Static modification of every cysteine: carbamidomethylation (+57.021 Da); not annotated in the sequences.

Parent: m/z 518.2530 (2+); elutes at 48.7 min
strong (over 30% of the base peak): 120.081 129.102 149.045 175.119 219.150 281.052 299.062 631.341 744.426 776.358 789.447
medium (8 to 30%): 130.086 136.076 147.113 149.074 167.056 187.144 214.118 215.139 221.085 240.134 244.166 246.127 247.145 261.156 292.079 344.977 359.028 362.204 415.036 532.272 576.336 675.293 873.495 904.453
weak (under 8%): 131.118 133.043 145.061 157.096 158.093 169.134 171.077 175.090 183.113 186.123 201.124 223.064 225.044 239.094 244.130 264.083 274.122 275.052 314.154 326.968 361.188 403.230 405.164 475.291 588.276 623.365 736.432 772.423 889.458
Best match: MCLVEVER
Match confidence: 0.99
PTMs: only the fixed ones
Calculated monoisotopic mass: 1034.4889 Da
Mass error: +2.5 ppm
Precursor neutral mass: 1034.491 Da
Residues whose order the peaks leave open: V6-E7
Fragment annotation: 133.043 imm. C(cam), 158.093 y1-NH3, 175.119 y1, 264.083 a2, 292.079 b2, 403.230 y3, 405.164 b3, 532.272 y4, 631.341 y5, 744.426 y6, 904.453 y7

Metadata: The sample was obtained from Sporothrix sp. Digest: trypsin. Which instrument and fragmentation? Orbitrap Exploris 480 and HCD.